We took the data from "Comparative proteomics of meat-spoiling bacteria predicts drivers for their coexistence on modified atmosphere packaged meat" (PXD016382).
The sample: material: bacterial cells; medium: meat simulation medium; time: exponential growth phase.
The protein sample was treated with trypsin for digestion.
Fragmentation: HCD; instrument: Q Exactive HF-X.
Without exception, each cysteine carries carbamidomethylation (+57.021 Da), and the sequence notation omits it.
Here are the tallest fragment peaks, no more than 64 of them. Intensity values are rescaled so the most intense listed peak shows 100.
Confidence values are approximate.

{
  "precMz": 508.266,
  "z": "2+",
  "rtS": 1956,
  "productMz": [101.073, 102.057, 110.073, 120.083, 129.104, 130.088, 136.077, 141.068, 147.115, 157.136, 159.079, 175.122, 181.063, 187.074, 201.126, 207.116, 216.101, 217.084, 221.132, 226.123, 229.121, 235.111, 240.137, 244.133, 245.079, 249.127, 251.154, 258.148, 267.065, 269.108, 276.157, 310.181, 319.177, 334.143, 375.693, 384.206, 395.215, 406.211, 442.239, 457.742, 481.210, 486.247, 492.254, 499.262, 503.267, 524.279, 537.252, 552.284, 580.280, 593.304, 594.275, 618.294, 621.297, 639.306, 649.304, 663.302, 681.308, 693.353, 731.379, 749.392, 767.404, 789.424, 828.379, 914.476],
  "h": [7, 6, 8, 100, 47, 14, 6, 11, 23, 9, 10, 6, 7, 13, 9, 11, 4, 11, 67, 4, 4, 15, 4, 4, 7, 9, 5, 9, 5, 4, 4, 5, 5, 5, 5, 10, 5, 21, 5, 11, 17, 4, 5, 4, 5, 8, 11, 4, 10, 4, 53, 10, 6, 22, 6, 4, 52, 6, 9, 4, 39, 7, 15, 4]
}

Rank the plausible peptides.
  TFKDTFEK	0.99

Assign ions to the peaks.
120.083 imm(F); 221.132 a2; 129.104 y1-18; 767.404 y6; 147.115 y1; 639.306 y5; 130.088 y1-17; 217.084 internal DT; 457.742 y7^2; 384.206 y6^2; 249.127 b2; 258.148 y2-18; 524.279 y4; 102.057 imm(E); 621.297 y5-18; 492.254 b4; 375.693 y6-17^2; 749.392 y6-18; 276.157 y2; 499.262 p-18^2; 914.476 y7; 593.304 b5; 244.133 internal KD

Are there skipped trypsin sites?
1 left uncut: after K3.